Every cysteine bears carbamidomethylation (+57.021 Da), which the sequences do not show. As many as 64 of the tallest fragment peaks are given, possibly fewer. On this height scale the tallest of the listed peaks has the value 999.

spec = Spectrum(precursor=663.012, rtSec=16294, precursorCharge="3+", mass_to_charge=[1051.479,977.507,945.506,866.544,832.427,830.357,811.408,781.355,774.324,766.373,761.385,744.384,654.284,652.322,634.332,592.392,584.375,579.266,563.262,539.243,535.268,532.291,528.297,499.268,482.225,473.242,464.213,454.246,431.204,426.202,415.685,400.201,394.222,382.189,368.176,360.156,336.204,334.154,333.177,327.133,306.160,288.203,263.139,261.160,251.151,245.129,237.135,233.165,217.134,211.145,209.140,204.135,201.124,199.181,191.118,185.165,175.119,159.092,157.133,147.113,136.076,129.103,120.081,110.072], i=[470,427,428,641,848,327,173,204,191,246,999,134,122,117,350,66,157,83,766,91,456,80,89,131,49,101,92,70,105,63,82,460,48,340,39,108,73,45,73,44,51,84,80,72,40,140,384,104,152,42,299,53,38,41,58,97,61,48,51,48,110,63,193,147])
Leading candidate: VLPFWFDHIAPSIMEGK, high
Modified residues: none | Theoretical neutral mass: 1986.0073 Da | Matched intensity: 29% | Bonds covered: 7 of 16 | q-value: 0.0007 | Order not fixed by the main ion series: V1-H8, P11-I13
Peak identities: 110.072 imm H, 120.081 imm F, 129.103 y1-H2O, 147.113 y1, 159.092 imm W, 185.165 a2, 204.135 y2, 333.177 y3, 464.213 y4, 761.385 y7, 830.357 int(PFWFDH), 832.427 y8, 945.506 y9

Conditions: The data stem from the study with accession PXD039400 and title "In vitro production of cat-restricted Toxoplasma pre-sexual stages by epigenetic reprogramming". Species listed for the study: Homo sapiens and Toxoplasma gondii RH. Conditions of this sample: strain: RH AP2XII-1 mAID / AP2XI-2 mAID; material: infected human foreskin fibroblast cells; genotype: AP2XII-1 and AP2XI-2 conditional double knockdown (auxin-inducible degron); treatment: indole-3-acetic acid (AP2 depletion); time: 48 h; medium: DMEM with 10% fetal bovine serum. The proteins were cleaved with trypsin. Analysis was carried out on Q Exactive HF.